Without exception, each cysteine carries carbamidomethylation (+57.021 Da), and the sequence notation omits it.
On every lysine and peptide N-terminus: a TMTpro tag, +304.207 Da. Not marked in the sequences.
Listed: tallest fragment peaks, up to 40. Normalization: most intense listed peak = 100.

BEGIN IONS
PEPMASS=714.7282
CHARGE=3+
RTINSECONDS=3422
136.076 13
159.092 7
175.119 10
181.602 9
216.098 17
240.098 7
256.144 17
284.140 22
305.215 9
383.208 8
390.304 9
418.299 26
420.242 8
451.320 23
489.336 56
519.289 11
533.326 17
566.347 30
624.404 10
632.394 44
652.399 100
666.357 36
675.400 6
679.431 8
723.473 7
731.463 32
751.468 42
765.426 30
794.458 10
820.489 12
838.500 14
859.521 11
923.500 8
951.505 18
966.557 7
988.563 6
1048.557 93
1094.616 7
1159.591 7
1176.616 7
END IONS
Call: IAYVSQQPWVFSGTVR
Confidence: 0.99
Next best: none found
PTMs: only the fixed ones; Monoisotopic mass: 2141.1594 Da; Precursor mass error: +1.6 ppm; Intensity explained: 73%; Backbone bonds with an ion: 12 of 15; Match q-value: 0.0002; Taxon: Mus musculus; Observed mass: 2141.163 Da; Order taken from the database: S12-V15
Peak assignments: {"136.076": "imm(Y)", "159.092": "imm(W)", "175.119": "y1", "216.098": "internal SQ", "256.144": "internal PW-CO", "284.140": "internal PW", "305.215": "cleaved tag", "383.208": "internal PWV", "390.304": "a1", "418.299": "b1", "489.336": "b2", "519.289": "y5", "624.404": "a3", "652.399": "b3", "666.357": "y6", "723.473": "a4", "751.468": "b4", "765.426": "y7", "820.489": "b5-H2O", "838.500": "b5", "951.505": "y8", "966.557": "b6", "1048.557": "y9", "1094.616": "b7", "1159.591": "y10-NH3", "1176.616": "y10"}

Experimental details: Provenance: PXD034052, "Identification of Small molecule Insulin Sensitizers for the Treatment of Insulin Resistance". Material from Mus musculus was analysed. Reduction, alkylation, SP3 cleanup, trypsin/Lys-C digestion, TMTpro-16plex labelling, pooling, basic pH reverse-phase fractionation (24 fractions, 12 analysed), stage-tip desalting, LC-MS/MS on Orbitrap Eclipse. Sample conditions: multiplex: pooled TMTpro-16plex channels of mixed experimental conditions. enzyme=trypsin. Instrument = Orbitrap Eclipse; fragmentation = HCD.